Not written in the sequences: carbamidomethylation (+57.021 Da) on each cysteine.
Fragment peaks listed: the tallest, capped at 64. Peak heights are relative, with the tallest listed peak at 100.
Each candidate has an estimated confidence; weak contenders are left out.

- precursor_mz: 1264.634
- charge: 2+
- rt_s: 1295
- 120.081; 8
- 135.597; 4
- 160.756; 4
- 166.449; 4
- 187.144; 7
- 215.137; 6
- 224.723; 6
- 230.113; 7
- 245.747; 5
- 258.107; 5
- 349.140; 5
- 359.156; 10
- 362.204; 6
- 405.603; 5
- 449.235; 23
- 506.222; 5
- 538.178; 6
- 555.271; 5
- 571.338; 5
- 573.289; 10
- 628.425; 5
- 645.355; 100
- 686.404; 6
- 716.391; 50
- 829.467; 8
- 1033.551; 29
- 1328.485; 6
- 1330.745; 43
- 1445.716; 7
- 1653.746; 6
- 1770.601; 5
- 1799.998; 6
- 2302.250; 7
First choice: TITQEFTFDDPSIGFIAPVSNTK (good, 90%)
Intensity explained: 78% | Bonds covered: 9 of 22 | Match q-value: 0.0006 | Protein match: EGF-like domain-containing protein (DDB_G0270488, Q55E77) | Species: Dictyostelium discoideum
Interpreted peaks: [(645.355, "y6"), (716.391, "y7"), (1330.745, "y13"), (1033.551, "y10"), (449.235, "y4"), (573.289, "b5"), (359.156, "internal TQE"), (829.467, "y8"), (120.081, "imm. F"), (187.144, "a2"), (230.113, "internal TQ"), (215.137, "b2"), (362.204, "y3"), (555.271, "b5-H2O"), (506.222, "internal TQEF"), (258.107, "internal QE")]

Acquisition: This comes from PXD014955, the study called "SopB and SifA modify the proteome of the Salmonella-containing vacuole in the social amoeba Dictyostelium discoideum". Species listed for the study: Dictyostelium discoideum and Salmonella enterica subsp. enterica serovar Typhimurium str. 14028S. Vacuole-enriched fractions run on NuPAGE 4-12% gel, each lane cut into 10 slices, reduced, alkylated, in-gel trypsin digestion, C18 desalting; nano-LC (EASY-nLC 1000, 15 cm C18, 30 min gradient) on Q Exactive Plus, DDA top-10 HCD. Conditions of this sample: fraction: gel slice 2. Cleaved with trypsin. MS/MS fragmentation: HCD.